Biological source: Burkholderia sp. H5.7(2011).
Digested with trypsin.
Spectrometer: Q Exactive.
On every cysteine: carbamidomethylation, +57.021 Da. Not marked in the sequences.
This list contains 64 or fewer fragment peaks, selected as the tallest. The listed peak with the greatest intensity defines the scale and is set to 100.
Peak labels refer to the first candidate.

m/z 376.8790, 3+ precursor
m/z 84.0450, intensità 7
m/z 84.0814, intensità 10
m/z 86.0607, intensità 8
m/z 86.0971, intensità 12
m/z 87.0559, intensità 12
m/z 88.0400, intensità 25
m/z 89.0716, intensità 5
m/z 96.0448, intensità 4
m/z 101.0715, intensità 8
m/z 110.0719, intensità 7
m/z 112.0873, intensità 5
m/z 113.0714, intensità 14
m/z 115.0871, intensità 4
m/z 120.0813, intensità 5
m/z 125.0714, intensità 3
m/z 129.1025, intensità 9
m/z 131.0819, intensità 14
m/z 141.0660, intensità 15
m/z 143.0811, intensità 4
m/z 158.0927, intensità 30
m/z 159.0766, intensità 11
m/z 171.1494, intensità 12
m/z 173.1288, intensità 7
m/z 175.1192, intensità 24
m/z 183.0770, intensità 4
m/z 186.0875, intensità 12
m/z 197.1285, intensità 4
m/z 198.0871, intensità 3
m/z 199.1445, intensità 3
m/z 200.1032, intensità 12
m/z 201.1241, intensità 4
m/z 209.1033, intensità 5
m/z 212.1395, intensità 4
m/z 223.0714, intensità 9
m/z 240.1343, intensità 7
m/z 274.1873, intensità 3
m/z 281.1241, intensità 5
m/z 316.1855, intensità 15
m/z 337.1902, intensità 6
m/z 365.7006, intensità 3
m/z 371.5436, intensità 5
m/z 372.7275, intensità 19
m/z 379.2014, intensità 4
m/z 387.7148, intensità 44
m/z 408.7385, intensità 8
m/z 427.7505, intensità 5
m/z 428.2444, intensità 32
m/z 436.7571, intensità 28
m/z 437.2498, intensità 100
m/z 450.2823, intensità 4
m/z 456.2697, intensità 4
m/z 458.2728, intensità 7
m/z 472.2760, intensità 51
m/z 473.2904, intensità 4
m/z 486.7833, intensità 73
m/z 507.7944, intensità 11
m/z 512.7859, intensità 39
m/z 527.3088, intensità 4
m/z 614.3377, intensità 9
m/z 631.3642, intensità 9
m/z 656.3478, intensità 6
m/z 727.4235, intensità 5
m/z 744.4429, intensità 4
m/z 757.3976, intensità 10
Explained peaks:
175.1192,y1
473.2904,y4
631.3642,y6
316.1855,y6^2
744.4429,y7
372.7275,y7^2
436.7571,y8^2
472.2760,y9^2
507.7944,y10^2
186.0875,b2
456.2697,y4-NH3
527.3088,y5-NH3
614.3377,y6-NH3
727.4235,y7-NH3
427.7505,y8-H2O^2
428.2444,y8-NH3^2
87.0559,a1
158.0927,a2
84.0450,imm. Q-NH3
86.0971,imm. L/I
101.0715,imm. Q
112.0873,imm. R-NH3
Putative peptide: NAAQLSAAARR (confidence 99%)
Modifications: none; Elemental formula: C45H81N19O15; Monoisotopic mass: 1127.6160 Da; Error: -0.7 ppm; Intensity explained: 37%; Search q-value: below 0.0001